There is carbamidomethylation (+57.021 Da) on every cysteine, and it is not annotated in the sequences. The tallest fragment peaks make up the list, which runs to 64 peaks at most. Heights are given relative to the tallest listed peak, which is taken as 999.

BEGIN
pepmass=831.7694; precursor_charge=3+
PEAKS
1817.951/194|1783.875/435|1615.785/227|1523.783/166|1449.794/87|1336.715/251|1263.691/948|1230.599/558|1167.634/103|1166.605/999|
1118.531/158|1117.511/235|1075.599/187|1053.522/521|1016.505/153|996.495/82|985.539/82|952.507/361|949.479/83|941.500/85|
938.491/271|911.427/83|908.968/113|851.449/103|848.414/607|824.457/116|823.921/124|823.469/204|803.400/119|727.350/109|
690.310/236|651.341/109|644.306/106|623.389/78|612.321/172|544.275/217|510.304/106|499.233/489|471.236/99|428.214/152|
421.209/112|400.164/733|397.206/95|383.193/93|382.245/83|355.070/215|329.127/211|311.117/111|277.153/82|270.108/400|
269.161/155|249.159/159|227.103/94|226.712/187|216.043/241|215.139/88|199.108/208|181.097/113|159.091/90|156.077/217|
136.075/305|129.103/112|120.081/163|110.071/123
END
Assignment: TPTQPPPEPGDLPTIEEALQIIH
Conf.: confident, 99%
Calculated monoisotopic mass: 2492.2799 Da; Precursor mass error: +2.6 ppm; Explained intensity: 35%; Protein's organism: Homo sapiens; Specificity: one end was not made by the enzyme; Residues whose order the peaks leave open: T1-P2, T3-Q4, P5-E8, P9-D11, P13-I15, E17-A18
Peak labels:
y11+ 1263.691
b8+ 848.414
b12+ 1230.599
int(PGD) 270.108
y8+ 952.507
b11+ 1117.511
y1+ 156.077
b2+ 199.108
y7+ 823.469
b15-H2O+ 1523.783
y2+ 269.161
b4+ 428.214
imm H 110.071
b2-H2O+ 181.097
int(PPPE) 421.209
y4+ 510.304
int(PGDL) 383.193
y3+ 382.245
y5+ 623.389

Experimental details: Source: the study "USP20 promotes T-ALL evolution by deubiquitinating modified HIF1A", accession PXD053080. Sampled organism(s): Homo sapiens. Sample details: material: cell lysate immunoprecipitate; genotype: USP20-Flag overexpression; treatment: control IgG pull-down. Proteolytic enzyme: trypsin. The spectra were recorded on Orbitrap Exploris 480. The peak lists were processed by MaxQuant, which moves fragments of known charge to their 1+ m/z.